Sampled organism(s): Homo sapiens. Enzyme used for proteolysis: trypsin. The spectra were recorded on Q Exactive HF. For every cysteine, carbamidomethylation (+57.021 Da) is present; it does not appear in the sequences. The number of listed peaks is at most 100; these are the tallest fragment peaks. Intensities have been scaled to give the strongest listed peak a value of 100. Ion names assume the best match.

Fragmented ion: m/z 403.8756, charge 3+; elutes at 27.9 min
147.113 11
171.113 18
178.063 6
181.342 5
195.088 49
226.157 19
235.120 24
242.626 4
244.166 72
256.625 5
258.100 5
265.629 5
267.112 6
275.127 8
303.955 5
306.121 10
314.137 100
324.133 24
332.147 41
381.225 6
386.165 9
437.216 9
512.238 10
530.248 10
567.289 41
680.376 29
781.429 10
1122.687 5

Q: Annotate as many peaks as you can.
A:
147.113 y1 +K
244.166 y2 +P
381.225 y3 +H
567.289 y5 +GE
680.376 y6 +L
781.429 y7 +T
195.088 b2 +GH
332.147 b3 +H
530.248 b5 +PT
265.629 b5^2
226.157 y2-18
314.137 b3-18
512.238 b5-18
256.625 b5-18^2
171.113 LG internal
235.120 HP internal
275.127 HH internal
306.121 GEH-18 internal
324.133 GEH internal
437.216 LGEH internal

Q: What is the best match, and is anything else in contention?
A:
1) GHHPTLGEHPK | very high

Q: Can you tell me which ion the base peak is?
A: Peak m/z 314.137 -> b3-18: the first 3 residues (GHH), charge 1+ after loss of water.

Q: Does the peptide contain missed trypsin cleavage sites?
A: Missed sites: 0.